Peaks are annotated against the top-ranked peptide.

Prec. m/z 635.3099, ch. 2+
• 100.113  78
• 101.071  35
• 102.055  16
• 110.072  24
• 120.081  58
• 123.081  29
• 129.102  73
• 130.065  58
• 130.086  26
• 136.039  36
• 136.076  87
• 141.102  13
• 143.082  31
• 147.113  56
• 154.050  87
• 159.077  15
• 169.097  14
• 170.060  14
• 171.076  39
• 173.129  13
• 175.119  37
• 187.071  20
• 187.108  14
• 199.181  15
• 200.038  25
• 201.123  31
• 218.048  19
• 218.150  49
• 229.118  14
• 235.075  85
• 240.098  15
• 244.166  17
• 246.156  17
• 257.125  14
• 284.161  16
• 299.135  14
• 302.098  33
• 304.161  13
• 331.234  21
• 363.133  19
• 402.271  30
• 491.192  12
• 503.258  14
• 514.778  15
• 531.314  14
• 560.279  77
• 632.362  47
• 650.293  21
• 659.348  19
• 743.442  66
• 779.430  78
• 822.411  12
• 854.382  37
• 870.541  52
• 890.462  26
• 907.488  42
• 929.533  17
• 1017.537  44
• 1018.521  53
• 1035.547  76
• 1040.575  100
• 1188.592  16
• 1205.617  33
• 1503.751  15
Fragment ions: [(101.071, "immonium Q"), (102.055, "immonium E"), (120.081, "immonium F"), (129.102, "y_1-H2O"), (130.086, "y_1-NH3"), (147.113, "y_1"), (171.076, "b_2-CH4SO"), (201.123, "y_2-NH3"), (218.150, "y_2"), (235.075, "b_2"), (299.135, "b_3-CH4SO"), (331.234, "y_3"), (363.133, "b_3"), (402.271, "y_4"), (491.192, "b_4"), (531.314, "y_5"), (632.362, "y_6"), (779.430, "y_7"), (890.462, "y_8-NH3"), (907.488, "y_8"), (1017.537, "y_9-H2O"), (1018.521, "y_9-NH3"), (1035.547, "y_9")]
Peptide call: SM(ox)QQFTEALAK, firm, 99%
Mods: oxidation on M2
Calculated monoisotopic mass: 1268.6071 Da
Mass error: -1.4 ppm

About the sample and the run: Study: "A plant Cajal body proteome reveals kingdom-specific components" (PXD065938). The sample comes from Nicotiana benthamiana. The sample: material: leaf; extract: streptavidin-enriched biotinylated proteins; treatment: biotin labelling; method: Q Exactive HF, top7; pooled peak list. Peptides were generated by digestion with trypsin. Where isotope peaks gave a fragment's charge, it was converted to its singly charged m/z.